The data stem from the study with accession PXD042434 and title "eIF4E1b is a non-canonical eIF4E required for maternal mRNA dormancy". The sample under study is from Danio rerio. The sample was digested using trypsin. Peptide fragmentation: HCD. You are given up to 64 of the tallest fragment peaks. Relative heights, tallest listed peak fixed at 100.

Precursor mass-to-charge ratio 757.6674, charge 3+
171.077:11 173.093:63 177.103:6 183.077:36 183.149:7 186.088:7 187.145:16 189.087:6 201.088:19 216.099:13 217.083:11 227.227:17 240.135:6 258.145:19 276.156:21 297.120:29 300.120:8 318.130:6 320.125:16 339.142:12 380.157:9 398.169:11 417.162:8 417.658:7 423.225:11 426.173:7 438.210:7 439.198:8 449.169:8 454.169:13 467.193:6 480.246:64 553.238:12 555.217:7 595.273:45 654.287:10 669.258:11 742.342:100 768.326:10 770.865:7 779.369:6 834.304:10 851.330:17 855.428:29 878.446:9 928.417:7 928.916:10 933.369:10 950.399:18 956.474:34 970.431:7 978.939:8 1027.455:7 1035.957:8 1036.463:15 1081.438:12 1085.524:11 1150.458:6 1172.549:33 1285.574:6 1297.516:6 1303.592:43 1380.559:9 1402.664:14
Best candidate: EANTDSNHVMSETIFDGFEK
Certainty: firm
Could also be: none
Modified residues: none | Chemical formula: C96H143N25O37S | Mass error: +0.3 ppm | Matched intensity: 80% | Bonds covered: 14 of 19 | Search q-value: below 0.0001 | From protein: Transmembrane protein 214 (tmem214, F1QEL0) | Precursor neutral mass: 2269.980 Da | Order not fixed by the main ion series: E1-A2, D5-H8, E19-K20
Peak annotations: [(742.342, "y(6)+"), (480.246, "y(4)+"), (173.093, "a(2)+"), (595.273, "y(5)+"), (1303.592, "y(11)+"), (183.077, "b(2)-H2O+"), (956.474, "y(8)+"), (1172.549, "y(10)+"), (855.428, "y(7)+"), (297.120, "b(3)-H2O+"), (276.156, "y(2)+"), (201.088, "b(2)+"), (258.145, "y(2)-H2O+"), (950.399, "b(9)-H2O+"), (851.330, "b(8)-H2O+"), (320.125, "internal FDG"), (1036.463, "y(18)++ M+1"), (1402.664, "y(12)+"), (216.099, "internal NT"), (454.169, "internal DSNH"), (339.142, "internal SNH"), (1081.438, "b(10)-H2O+"), (1085.524, "y(9)+"), (217.083, "internal TD"), (398.169, "b(4)-H2O+"), (423.225, "y(3)+"), (928.916, "y(16)++ M+1"), (300.120, "internal SET-H2O"), (449.169, "internal MSET"), (1035.957, "y(18)++"), (978.939, "y(17)++"), (1027.455, "y(18)-NH3++"), (928.417, "y(16)++"), (426.173, "b(8)-H2O++"), (970.431, "y(17)-NH3++"), (438.210, "internal SNHV"), (186.088, "internal AN"), (1297.516, "b(12)-H2O+"), (1285.574, "y(11)-H2O+"), (318.130, "internal SET"), (189.087, "internal TD-CO"), (467.193, "internal FDGF")]